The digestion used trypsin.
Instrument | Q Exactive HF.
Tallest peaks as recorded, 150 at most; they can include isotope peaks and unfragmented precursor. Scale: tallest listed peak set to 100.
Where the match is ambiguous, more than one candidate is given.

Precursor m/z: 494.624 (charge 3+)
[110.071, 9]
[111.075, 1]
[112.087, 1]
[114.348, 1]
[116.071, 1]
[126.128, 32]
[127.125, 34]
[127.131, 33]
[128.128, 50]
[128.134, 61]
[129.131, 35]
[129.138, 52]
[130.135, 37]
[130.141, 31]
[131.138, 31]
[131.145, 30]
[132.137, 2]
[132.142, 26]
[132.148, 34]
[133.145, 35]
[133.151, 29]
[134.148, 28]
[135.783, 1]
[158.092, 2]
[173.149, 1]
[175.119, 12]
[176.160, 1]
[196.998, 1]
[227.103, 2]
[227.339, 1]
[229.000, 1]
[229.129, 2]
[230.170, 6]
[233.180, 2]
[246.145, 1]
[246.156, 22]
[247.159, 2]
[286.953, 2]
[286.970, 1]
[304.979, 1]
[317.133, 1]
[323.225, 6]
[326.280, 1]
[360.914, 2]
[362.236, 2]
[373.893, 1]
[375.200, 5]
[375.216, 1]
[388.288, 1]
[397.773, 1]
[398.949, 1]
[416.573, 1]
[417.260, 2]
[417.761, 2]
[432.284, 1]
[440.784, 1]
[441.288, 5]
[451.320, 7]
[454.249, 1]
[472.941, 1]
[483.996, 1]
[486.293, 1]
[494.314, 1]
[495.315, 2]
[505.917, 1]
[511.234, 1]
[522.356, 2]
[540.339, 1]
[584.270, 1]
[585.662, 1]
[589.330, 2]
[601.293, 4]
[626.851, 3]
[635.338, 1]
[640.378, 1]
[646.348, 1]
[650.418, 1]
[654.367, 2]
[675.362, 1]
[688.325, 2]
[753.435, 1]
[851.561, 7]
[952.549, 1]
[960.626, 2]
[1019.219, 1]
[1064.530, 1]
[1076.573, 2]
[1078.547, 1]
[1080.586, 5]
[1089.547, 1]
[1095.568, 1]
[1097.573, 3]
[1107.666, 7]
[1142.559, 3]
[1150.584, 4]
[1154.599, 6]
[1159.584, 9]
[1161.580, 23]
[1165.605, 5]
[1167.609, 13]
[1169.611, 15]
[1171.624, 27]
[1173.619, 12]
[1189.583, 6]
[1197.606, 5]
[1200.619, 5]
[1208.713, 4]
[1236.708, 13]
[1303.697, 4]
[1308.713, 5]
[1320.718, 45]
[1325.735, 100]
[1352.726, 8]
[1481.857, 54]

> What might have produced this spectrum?
(tmtpro)-GK(tmtpro)SPEEAR
Posterior probability: 99%

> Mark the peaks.
112.087 = Imm-R-NH3, 126.128 = tag reporter, 127.125 = tag reporter, 127.131 = tag reporter, 128.128 = tag reporter, 128.134 = tag reporter, 129.131 = tag reporter, 129.138 = tag reporter, 130.135 = tag reporter, 130.141 = tag reporter, 131.138 = tag reporter, 131.145 = tag reporter, 132.137 = tag reporter, 132.142 = tag reporter, 132.148 = tag reporter, 133.145 = tag reporter, 133.151 = tag reporter, 134.148 = tag reporter, 158.092 = y1-NH3, 175.119 = y1, 229.129 = y2-NH3, 246.156 = y2, 247.159 = y2+i, 362.236 = b1, 375.200 = y3, 397.773 = b2²⁺, 432.284 = b3-H2O²⁺, 441.288 = b3²⁺, 584.270 = y5-NH3, 601.293 = y5, 688.325 = y6, 1107.666 = b5, 1208.713 = a6, 1236.708 = b6, 1481.857 = p